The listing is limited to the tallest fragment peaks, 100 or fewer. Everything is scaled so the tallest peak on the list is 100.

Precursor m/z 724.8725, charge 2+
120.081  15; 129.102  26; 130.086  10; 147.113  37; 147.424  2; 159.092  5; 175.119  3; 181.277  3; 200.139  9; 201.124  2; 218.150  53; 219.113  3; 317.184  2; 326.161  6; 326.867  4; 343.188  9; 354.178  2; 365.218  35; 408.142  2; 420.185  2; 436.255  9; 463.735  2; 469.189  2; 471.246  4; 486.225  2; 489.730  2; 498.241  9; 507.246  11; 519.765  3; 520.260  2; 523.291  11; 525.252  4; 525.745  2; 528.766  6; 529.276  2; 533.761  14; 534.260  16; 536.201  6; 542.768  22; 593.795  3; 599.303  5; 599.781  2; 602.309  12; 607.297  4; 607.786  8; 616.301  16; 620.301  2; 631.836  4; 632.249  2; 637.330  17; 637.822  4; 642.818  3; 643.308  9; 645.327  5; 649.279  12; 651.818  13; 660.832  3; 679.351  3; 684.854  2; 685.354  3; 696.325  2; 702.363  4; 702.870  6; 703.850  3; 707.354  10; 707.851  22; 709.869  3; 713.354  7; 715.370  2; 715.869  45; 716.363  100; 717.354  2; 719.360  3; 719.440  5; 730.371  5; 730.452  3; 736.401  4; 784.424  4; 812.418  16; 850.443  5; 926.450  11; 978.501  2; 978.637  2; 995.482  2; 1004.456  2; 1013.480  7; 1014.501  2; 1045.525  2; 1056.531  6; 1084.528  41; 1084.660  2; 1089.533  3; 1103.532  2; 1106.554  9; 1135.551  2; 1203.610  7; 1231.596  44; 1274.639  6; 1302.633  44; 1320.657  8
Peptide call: WRQQNVNSAFAK
Assignment confidence: very strong
Runners-up: n/a
Calculated mass: 1447.7320 Da
Matched intensity: 79%
Cleavages seen: 11 of 11
Observed mass: 1447.730 Da
Residues whose order the peaks leave open: none
Fragment matches:
147.11 y1
218.15 y2
365.22 y3
436.26 y4
523.29 y5
637.33 y6
736.40 y7
850.44 y8
978.50 y9
1106.55 y10
631.84 y11++
343.19 b2
471.25 b3
599.30 b4
713.35 b5
812.42 b6
926.45 b7
463.74 b7++
507.25 b8++
1084.53 b9
542.77 b9++
1231.60 b10
616.30 b10++
1302.63 b11
651.82 b11++
129.10 y1-H2O
130.09 y1-NH3
200.14 y2-H2O
201.12 y2-NH3
620.30 y6-NH3
1089.53 y10-NH3
326.16 b2-NH3
696.33 b5-NH3
995.48 b8-H2O
498.24 b8-H2O++
533.76 b9-H2O++
534.26 b9-NH3++
607.30 b10-H2O++
607.79 b10-NH3++
642.82 b11-H2O++
643.31 b11-NH3++
685.35 a5
784.42 a6
1056.53 a9
1274.64 a11
715.87 parent-H2O++
716.36 parent-NH3++
219.11 internal AF
420.19 internal NSAF
120.08 imm(F)
159.09 imm(W)

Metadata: Sample details: run type: standard. Fragmentation type: HCD. Source: synthetic peptides.